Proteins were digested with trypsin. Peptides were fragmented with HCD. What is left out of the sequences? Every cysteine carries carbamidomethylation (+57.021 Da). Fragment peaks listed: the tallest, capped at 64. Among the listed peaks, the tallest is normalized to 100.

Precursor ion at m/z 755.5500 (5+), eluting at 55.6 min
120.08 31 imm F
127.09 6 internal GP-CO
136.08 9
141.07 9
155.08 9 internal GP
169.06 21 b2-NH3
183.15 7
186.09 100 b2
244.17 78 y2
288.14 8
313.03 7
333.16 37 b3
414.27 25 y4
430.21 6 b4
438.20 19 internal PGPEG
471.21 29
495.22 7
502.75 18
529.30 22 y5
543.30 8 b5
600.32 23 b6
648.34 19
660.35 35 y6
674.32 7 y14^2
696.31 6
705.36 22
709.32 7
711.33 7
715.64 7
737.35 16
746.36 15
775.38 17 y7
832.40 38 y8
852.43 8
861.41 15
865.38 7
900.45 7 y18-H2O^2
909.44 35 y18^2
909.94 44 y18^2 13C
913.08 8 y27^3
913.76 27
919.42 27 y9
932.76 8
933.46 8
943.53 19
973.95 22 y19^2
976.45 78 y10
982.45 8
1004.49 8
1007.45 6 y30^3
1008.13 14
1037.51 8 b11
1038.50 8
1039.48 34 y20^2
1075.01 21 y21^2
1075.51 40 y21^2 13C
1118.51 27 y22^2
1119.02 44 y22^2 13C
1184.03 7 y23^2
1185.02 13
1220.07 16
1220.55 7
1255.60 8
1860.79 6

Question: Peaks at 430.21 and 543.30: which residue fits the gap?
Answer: A difference of 113.09 is observed; it matches leucine or isoleucine (L/I), residue mass 113.08.

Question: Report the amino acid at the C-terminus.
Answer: Lysine (K)

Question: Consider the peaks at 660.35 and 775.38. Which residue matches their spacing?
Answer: Between the peaks lies a gap of 115.03, matching aspartate (D), for which the residue mass is 115.03.

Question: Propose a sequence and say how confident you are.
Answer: ANFPLGPGPEGPMAAMSAMEPHHVNGSLGSGDMDGLPK
ID confidence: high, 90%

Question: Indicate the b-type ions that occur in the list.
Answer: b2, b3, b4, b5, b6 and b11.

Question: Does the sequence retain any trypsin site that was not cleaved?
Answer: Zero missed sites.

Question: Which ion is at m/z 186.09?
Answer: That peak, m/z 186.09, is b2: the first 2 residues (AN), charge 1+.

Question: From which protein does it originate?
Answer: Single-stranded DNA-binding protein 4 (SSBP4, Q9BWG4), residues 303 to 340.